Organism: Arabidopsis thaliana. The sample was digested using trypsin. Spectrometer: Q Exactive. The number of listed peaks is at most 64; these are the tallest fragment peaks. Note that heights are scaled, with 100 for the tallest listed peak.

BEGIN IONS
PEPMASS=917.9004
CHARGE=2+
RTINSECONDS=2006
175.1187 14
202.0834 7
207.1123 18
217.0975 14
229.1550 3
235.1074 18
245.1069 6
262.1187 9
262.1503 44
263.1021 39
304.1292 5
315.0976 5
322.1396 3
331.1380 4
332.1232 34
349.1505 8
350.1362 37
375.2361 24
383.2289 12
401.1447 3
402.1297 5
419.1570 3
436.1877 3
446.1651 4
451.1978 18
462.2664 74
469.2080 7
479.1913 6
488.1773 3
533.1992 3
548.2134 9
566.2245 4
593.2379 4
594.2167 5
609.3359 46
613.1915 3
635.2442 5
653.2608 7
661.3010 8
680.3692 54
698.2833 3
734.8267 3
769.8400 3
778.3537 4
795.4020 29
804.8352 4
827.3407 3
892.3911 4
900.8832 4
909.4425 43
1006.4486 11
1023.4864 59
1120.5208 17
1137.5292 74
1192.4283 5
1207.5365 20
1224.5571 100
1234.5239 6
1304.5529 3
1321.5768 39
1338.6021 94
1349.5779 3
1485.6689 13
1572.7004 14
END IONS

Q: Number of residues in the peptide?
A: 16 residues in total.

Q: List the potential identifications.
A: FDSFNSNNNDAFSLSR (0.99)

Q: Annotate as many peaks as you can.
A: 1224.5571 [y11]; 1338.6021 [y12]; 462.2664 [y4]; 1137.5292 [y10]; 1023.4864 [y9]; 680.3692 [y6]; 609.3359 [y5]; 262.1503 [y2]; 909.4425 [y8]; 263.1021 [b2]; 1321.5768 [y12-NH3]; 350.1362 [b3]; 332.1232 [b3-H2O]; 795.4020 [y7]; 375.2361 [y3]; 1207.5365 [y11-NH3]; 235.1074 [a2]; 1572.7004 [y14]; 175.1187 [y1]; 1485.6689 [y13]; 1006.4486 [y9-NH3]; 262.1187 [FN internal]; 349.1505 [SFN internal]; 202.0834 [NS internal]; 479.1913 [b4-H2O]; 594.2167 [b5-NH3]; 331.1380 [SFN-H2O internal]; 593.2379 [b5-H2O]; 698.2833 [b6]; 734.8267 [y13-NH3^2]; 322.1396 [a3]